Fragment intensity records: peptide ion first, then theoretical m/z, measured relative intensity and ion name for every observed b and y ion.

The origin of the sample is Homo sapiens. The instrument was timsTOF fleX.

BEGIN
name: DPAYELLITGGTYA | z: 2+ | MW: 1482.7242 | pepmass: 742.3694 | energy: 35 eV
576.230[1930] (b(5)+)
802.398[6313] (b(7)+)
908.509[8423] (y(9)+)
915.482[7544] (b(8)+)
1016.530[3860] (b(9)+)
1073.551[7720] (b(10)+)
1130.573[10000] (b(11)+)
END

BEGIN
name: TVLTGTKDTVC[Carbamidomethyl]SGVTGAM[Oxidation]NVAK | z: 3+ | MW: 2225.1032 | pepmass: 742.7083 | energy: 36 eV
763.353[4285] (y(15)++)
807.403[1857] (y(8)+)
906.435[3572] (y(18)++)
906.471[1428] (y(9)+)
917.494[4856] (b(9)+)
956.959[6143] (y(19)++)
963.493[3857] (y(10)+)
1013.501[10000] (y(20)++)
1016.562[3572] (b(10)+)
1050.525[1428] (y(11)+)
END

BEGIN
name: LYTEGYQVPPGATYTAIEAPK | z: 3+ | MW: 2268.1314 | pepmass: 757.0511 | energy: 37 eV
658.348[2661] (y(13)++)
727.330[3762] (b(6)+)
729.414[3579] (y(7)+)
855.388[3210] (b(7)+)
892.477[3853] (y(8)+)
954.457[8164] (b(8)+)
993.525[10000] (y(9)+)
1064.562[4404] (y(10)+)
1121.584[3210] (y(11)+)
END

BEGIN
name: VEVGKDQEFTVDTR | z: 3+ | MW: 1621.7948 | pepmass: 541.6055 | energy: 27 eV
867.421[2856] (y(7)+)
885.431[3840] (b(8)+)
995.479[3928] (y(8)+)
1032.500[4285] (b(9)+)
1110.506[10000] (y(9)+)
END

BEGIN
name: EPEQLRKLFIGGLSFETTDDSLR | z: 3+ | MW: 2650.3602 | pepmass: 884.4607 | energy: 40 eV
885.949[6172] (y(16)++)
936.427[4575] (y(8)+)
1024.047[10000] (b(18)++)
1083.495[7871] (y(9)+)
1084.589[5317] (y(19)++)
1170.527[2766] (y(10)+)
END

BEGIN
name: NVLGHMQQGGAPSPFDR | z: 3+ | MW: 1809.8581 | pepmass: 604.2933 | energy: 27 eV
799.381[8428] (y(15)++)
846.410[5171] (y(8)+)
848.915[3708] (y(16)++)
903.432[6631] (y(9)+)
908.441[10000] (b(8)+)
965.462[2698] (b(9)+)
1022.484[5171] (b(10)+)
1031.490[1236] (y(10)+)
1093.521[3821] (b(11)+)
END

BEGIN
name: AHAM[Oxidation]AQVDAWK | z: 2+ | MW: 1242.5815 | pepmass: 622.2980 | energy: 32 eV
840.367[4644] (b(8)+)
911.404[3928] (b(9)+)
964.456[7856] (y(8)+)
1035.493[9463] (y(9)+)
1097.483[10000] (b(10)+)
END

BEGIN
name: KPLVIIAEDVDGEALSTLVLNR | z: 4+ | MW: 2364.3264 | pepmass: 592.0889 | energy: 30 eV
751.396[10000] (y(14)++)
802.478[6270] (y(7)+)
915.562[4575] (y(8)+)
964.520[1864] (y(18)++)
979.582[10000] (b(9)+)
986.599[7119] (y(9)+)
1078.651[4915] (b(10)+)
1193.678[2034] (b(11)+)
END

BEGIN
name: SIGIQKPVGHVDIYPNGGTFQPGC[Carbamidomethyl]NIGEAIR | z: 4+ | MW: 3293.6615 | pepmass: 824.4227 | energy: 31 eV
180.124[2612] (y(3)++)
788.880[2433] (y(15)++)
859.965[2207] (b(16)++)
916.986[1532] (b(18)++)
932.462[1487] (y(8)+)
967.510[3198] (b(19)++)
975.960[2883] (y(18)++)
989.483[3423] (y(9)+)
1041.044[3738] (b(20)++)
1086.536[10000] (y(10)+)
1105.074[4233] (b(21)++)
1214.595[496] (y(11)+)
END

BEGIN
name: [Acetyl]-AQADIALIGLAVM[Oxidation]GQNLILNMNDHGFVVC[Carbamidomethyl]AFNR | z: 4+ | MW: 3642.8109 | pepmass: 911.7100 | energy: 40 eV
667.298[6177] (y(5)+)
725.383[5586] (b(7)+)
838.467[6616] (b(8)+)
865.435[4119] (y(7)+)
895.488[3235] (b(9)+)
897.414[1765] (y(15)++)
953.956[7354] (y(16)++)
1008.572[6030] (b(10)+)
1010.498[2206] (y(17)++)
1012.503[9561] (y(8)+)
1067.520[10000] (y(18)++)
1069.525[8970] (y(9)+)
1131.549[7354] (y(19)++)
1160.060[8970] (y(20)++)
END

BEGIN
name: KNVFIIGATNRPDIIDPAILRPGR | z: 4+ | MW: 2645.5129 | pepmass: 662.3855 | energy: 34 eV
879.552[2942] (y(8)+)
884.491[2354] (b(16)++)
933.018[1960] (b(17)++)
944.556[7256] (b(9)+)
966.542[6665] (y(18)++)
1023.084[4902] (y(19)++)
1153.161[10000] (y(21)++)
END

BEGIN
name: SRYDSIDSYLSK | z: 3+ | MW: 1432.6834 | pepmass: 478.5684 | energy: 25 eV
825.435[3250] (y(7)+)
837.374[6748] (b(7)+)
912.467[10000] (y(8)+)
924.406[5000] (b(8)+)
1087.469[6001] (b(9)+)
END